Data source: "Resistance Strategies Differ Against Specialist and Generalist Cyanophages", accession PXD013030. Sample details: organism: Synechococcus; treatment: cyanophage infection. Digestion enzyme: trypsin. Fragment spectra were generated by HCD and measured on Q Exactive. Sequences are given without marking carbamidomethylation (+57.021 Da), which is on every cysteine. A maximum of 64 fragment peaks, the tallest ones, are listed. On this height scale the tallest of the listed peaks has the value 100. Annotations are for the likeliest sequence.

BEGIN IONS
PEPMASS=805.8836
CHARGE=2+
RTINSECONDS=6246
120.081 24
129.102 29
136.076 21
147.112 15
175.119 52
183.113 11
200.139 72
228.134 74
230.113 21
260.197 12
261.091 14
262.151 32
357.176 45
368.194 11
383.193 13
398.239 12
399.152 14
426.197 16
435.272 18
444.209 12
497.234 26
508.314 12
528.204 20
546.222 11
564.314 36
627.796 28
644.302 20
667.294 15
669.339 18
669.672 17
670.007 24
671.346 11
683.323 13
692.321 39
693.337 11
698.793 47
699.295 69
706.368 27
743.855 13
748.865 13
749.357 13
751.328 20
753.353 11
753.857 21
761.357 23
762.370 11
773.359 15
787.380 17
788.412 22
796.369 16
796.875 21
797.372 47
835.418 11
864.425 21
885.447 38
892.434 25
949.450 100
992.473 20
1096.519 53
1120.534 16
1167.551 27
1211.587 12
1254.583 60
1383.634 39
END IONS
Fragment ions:
| m/z | ion |
|---|---|
| 147.112 | y(1) |
| 706.368 | y(6) |
| 835.418 | y(7) |
| 892.434 | y(8) |
| 949.450 | y(9) |
| 1096.519 | y(10) |
| 1167.551 | y(11) |
| 1254.583 | y(12) |
| 627.796 | y(12)(2+) |
| 1383.634 | y(13) |
| 692.321 | y(13)(2+) |
| 748.865 | y(14)(2+) |
| 228.134 | b(2) |
| 357.176 | b(3) |
| 444.209 | b(4) |
| 129.102 | y(1)-H2O |
| 683.323 | y(13)-H2O(2+) |
| 426.197 | b(4)-H2O |
| 497.234 | b(5)-H2O |
| 644.302 | b(6)-H2O |
| 200.139 | a(2) |
| 796.875 | p-H2O(2+) |
| 797.372 | p-NH3(2+) |
| 120.081 | immonium F |
Putative peptide: NLESAFGGESMANRK
Estimated confidence: 0.99
Other contenders: nothing close
Modified residues: none
Formula: C66H107N21O24S
Monoisotopic mass: 1609.7519 Da
Intensity explained: 51%
Order taken from the database: S10-R14